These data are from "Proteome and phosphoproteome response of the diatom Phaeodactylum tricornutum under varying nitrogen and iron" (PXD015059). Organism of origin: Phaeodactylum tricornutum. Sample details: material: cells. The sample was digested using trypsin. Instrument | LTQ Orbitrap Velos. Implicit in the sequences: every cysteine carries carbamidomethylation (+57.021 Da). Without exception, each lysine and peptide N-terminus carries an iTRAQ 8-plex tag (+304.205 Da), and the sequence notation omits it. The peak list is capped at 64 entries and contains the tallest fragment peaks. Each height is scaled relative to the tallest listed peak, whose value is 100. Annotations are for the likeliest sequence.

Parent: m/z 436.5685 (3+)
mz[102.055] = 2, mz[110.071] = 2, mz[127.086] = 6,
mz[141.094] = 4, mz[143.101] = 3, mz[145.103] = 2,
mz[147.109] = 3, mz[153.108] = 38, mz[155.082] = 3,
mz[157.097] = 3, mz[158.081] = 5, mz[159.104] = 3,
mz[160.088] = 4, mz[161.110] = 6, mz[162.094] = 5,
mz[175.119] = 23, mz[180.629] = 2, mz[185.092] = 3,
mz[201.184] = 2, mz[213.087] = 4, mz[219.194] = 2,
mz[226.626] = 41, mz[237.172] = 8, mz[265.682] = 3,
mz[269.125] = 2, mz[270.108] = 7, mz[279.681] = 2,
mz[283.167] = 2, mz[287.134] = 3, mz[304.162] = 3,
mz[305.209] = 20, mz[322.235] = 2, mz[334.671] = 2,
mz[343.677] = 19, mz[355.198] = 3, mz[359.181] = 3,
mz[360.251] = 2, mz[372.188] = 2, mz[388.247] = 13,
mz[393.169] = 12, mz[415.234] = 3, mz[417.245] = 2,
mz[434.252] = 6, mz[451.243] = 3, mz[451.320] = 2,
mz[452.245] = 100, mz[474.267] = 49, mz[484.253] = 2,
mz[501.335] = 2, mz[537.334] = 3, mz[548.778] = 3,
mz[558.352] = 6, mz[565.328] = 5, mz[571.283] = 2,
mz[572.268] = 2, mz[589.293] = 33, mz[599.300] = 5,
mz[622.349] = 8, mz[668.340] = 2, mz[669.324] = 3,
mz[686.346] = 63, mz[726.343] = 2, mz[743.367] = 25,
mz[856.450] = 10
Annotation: 175.119: y1 +R; 304.162: y2 +E; 417.245: y3 +L; 474.267: y4 +G; 589.293: y5 +D; 686.346: y6 +P; 343.677: y6++; 743.367: y7 +G; 372.188: y7++; 856.450: y8 +L; 452.245: b1 +M[Oxidation]; 565.328: b2 +L; 622.349: b3 +G; 287.134: y2-NH3; 571.283: y5-H2O; 572.268: y5-NH3; 668.340: y6-H2O; 669.324: y6-NH3; 334.671: y6-H2O++; 726.343: y7-NH3; 501.335: b2-CH4SO; 558.352: b3-CH4SO; 537.334: a2; 415.234: parent-CH4SO+++; 127.086: int(GP-CO); 155.082: int(GP); 185.092: int(PD-CO); 213.087: int(PD); 270.108: int(GPD); 102.055: immonium E
Matches:
  M[Oxidation]LGPDGLER (99%)
PTMs: oxidation on M1; Chemical formula: C48[13C]7H94N15[15N]O18S; Monoisotopic mass: 1306.6858 Da; Precursor mass error: -1.6 ppm; Intensity explained: 65%; Cleavages seen: 8 of 8; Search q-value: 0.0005; Protein match: 2-isopropylmalate synthase (PTTT1_LOCUS46617, A0A8J9SG73); Protein positions: 520-528; Protein's organism: Phaeodactylum tricornutum; Order taken from the database: none